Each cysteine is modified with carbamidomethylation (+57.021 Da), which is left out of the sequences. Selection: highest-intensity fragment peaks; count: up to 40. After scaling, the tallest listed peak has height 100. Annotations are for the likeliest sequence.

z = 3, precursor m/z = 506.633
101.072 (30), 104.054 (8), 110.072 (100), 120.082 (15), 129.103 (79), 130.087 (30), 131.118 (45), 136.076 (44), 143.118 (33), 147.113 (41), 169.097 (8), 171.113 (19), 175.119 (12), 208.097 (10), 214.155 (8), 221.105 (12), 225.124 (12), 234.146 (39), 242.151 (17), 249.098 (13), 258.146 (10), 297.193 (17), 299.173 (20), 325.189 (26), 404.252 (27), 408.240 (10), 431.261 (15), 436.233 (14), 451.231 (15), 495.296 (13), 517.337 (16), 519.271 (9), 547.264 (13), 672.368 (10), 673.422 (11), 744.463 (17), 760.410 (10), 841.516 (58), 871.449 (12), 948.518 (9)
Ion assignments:
110.072,immonium H
129.103,y1-18
841.516,y9
147.113,y1
234.146,y2
143.118,int(GL-28)
101.072,immonium Q
130.087,y1-17
404.252,y4
325.189,int(PAGV)
299.173,b3
171.113,int(GL)
242.151,b2
744.463,y8
517.337,y5
436.233,int(GLQH)
495.296,int(PAGVIG)
225.124,b2-17
673.422,y7
258.146,int(GLS)
169.097,int(PA)
214.155,a2
Call: IQGLQHPAGVIGLSK
How sure: near certain, 99%
Chemical formula: C68H116N20O19
Monoisotopic mass: 1516.8726 Da
Bonds covered: 9 of 14
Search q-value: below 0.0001
Order taken from the database: I1-Q2, L4-H6, G9-V10, G12-L13

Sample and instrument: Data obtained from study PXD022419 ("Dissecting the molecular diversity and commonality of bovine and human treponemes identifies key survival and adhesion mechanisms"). The sample: material: cell pellet. The protease here was trypsin. The instrument in this experiment was Q Exactive.